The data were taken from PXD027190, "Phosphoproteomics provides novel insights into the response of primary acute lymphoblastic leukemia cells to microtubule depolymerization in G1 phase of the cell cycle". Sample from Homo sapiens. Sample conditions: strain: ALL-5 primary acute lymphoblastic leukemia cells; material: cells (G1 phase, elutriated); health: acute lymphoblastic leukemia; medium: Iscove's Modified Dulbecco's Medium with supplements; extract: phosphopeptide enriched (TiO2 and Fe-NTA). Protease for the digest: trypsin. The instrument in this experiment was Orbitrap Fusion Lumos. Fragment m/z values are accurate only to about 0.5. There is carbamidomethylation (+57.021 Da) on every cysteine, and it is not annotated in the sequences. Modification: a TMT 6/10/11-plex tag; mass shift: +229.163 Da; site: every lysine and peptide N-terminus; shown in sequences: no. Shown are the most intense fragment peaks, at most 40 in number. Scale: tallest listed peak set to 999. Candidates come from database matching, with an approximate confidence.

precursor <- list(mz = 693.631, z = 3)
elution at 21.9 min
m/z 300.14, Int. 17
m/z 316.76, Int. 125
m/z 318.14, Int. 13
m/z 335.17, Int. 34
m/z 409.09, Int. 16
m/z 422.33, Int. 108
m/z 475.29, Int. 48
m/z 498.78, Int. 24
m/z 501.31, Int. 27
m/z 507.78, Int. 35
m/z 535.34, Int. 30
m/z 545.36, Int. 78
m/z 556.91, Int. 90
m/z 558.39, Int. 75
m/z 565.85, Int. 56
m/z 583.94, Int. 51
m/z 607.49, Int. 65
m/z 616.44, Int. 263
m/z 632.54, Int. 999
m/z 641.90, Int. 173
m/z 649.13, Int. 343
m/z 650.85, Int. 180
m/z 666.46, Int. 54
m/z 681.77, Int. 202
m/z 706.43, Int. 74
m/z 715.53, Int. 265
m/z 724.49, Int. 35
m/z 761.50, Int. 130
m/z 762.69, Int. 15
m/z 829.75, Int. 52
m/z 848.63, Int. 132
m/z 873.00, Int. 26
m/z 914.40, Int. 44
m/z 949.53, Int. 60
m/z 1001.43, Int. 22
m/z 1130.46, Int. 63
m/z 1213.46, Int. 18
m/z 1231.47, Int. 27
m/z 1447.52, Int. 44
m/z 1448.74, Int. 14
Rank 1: DSIS[Phospho]SDSETSEPLSCR [80%]; alternatively DSISS[Phospho]DSETSEPLSCR [10%]; alternatively DS[Phospho]ISSDSETSEPLSCR [10%]
The peaks do not settle the modification site.
Organism: Homo sapiens
Fragment matches, taking the likeliest candidate:
m/z 300.14, Int. 17 unassigned
m/z 316.76, Int. 125 y5^2
m/z 318.14, Int. 13 unassigned
m/z 335.17, Int. 34 y2
m/z 409.09, Int. 16 unassigned
m/z 422.33, Int. 108 y3
m/z 475.29, Int. 48 y8^2
m/z 498.78, Int. 24 unassigned
m/z 501.31, Int. 27 b7^2
m/z 507.78, Int. 35 unassigned
m/z 535.34, Int. 30 y4
m/z 545.36, Int. 78 b3
m/z 556.91, Int. 90 b8-H2O^2
m/z 558.39, Int. 75 unassigned
m/z 565.85, Int. 56 b8^2
m/z 583.94, Int. 51 unassigned
m/z 607.49, Int. 65 b9-H2O^2
m/z 616.44, Int. 263 b9^2
m/z 632.54, Int. 999 y5
m/z 641.90, Int. 173 unassigned
m/z 649.13, Int. 343 unassigned
m/z 650.85, Int. 180 b10-H2O^2
m/z 666.46, Int. 54 unassigned
m/z 681.77, Int. 202 unassigned
m/z 706.43, Int. 74 unassigned
m/z 715.53, Int. 265 b11-H2O^2
m/z 724.49, Int. 35 unassigned
m/z 761.50, Int. 130 y6
m/z 762.69, Int. 15 y6 M+1
m/z 829.75, Int. 52 b13^2
m/z 848.63, Int. 132 y7
m/z 873.00, Int. 26 b14^2
m/z 914.40, Int. 44 b6
m/z 949.53, Int. 60 y8
m/z 1001.43, Int. 22 b7
m/z 1130.46, Int. 63 b8
m/z 1213.46, Int. 18 unassigned
m/z 1231.47, Int. 27 b9
m/z 1447.52, Int. 44 b11
m/z 1448.74, Int. 14 unassigned